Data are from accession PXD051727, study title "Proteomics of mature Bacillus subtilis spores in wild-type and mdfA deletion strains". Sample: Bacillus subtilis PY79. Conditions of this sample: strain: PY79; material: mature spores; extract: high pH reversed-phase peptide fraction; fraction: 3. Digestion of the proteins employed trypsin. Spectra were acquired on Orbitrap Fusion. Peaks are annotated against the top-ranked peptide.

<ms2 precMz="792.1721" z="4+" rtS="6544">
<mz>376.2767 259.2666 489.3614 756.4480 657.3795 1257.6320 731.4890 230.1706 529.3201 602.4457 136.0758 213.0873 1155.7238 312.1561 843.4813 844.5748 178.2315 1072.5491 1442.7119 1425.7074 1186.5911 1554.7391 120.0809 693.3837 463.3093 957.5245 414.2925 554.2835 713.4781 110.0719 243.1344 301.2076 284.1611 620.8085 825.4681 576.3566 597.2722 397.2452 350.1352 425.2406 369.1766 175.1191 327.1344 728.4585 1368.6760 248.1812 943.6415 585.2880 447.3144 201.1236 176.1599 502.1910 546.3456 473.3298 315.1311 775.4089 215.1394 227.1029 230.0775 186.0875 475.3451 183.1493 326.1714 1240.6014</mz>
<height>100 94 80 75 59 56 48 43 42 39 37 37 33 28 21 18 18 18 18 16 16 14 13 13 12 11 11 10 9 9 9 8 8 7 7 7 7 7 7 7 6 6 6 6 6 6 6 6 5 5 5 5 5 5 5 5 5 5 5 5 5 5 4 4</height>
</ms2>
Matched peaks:
- y1, 376.2767
- y2, 489.3614
- y3, 602.4457
- y4, 731.4890
- y5, 844.5748
- y6, 943.6415
- y8, 1155.7238
- b1, 301.2076
- b2, 414.2925
- b3, 529.3201
- b4, 657.3795
- b5, 756.4480
- b6, 843.4813
- b7, 957.5245
- b8, 1072.5491
- b9, 1186.5911
- b10, 1257.6320
- b12, 1442.7119
- y4-H2O, 713.4781
- b6-H2O, 825.4681
- b10-NH3, 1240.6014
- b11-NH3, 1368.6760
- b13-NH3, 1554.7391
- NA internal, 186.0875
- PD internal, 213.0873
- IE-CO internal, 215.1394
- ND internal, 230.0775
- IE internal, 243.1344
- PDV internal, 312.1561
- QGE internal, 315.1311
- LPD internal, 326.1714
- YY internal, 327.1344
- GEY internal, 350.1352
- LPDV internal, 425.2406
- PDVIE internal, 554.2835
- immonium Y, 136.0758
- cleaved tag, 230.1706
Proposed sequence: [+229.1629]-AIDQVSNDNAQGEYYLPDVIEILK[+229.1629] - very high
Modified residues: a TMT 6/10/11-plex tag on the N-terminus and a TMT 6/10/11-plex tag on K24; Formula: C136[13C]8H227N31[15N]2O46; Precursor mass error: -1.7 ppm